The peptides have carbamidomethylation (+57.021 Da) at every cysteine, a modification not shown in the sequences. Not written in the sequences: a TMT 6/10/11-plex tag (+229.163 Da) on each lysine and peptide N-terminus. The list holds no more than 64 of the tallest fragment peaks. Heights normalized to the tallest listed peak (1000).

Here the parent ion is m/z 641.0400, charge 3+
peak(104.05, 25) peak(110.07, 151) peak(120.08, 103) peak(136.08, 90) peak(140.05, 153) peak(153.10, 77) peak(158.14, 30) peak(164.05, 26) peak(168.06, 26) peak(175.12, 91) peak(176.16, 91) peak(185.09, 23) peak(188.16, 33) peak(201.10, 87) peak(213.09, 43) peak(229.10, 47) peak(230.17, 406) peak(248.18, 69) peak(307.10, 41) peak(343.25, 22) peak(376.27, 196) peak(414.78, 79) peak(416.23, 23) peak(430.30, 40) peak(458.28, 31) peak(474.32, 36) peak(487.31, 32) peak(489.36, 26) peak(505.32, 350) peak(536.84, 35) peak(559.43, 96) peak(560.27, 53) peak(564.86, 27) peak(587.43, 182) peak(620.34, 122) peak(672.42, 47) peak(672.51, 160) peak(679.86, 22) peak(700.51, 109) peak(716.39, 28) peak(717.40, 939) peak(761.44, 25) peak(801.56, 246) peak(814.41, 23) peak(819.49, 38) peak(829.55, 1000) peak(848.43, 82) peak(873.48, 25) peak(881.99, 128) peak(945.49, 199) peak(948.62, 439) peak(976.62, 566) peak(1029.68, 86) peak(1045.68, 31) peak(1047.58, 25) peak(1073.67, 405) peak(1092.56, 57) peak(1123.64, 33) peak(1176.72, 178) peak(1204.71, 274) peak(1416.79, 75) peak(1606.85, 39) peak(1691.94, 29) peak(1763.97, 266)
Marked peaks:
- y1 +K, 376.27
- y2 +E, 505.32
- y3 +D, 620.34
- y4 +P, 717.40
- y5 +M, 848.43
- y6 +P, 945.49
- y7 +F, 1092.56
- b1 +K, 587.43
- b2 +I, 700.51
- b3 +E, 829.55
- b4 +F, 976.62
- b5 +P, 1073.67
- b6 +M, 1204.71
- b8 +PD, 1416.79
- y2-H2O, 487.31
- a1, 559.43
- a2, 672.51
- a3, 801.56
- a4, 948.62
- a5, 1045.68
- a6, 1176.72
- internal-PD-CO, 185.09
- internal-PM-CO, 201.10
- internal-PD, 213.09
- internal-PM, 229.10
- imm M, 104.05
- imm F, 120.08
- cleaved tag, 230.17
Hits:
#1 KIEFPMPDEK: 99%
Elemental formula: C80[13C]12H148N15[15N]3O23S
Precursor error: -0.9 ppm
Share of listed intensity explained: 76%
Source protein: Uncharacterized protein (NEMVEDRAFT_v1g49000, A7SB03)
Stretches of unproven order: none

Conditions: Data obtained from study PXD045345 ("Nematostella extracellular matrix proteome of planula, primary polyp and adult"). The sample is from Nematostella vectensis. Sample details: material: decellularized mesoglea (extracellular matrix). Digest: trypsin. Spectra were acquired on Q Exactive.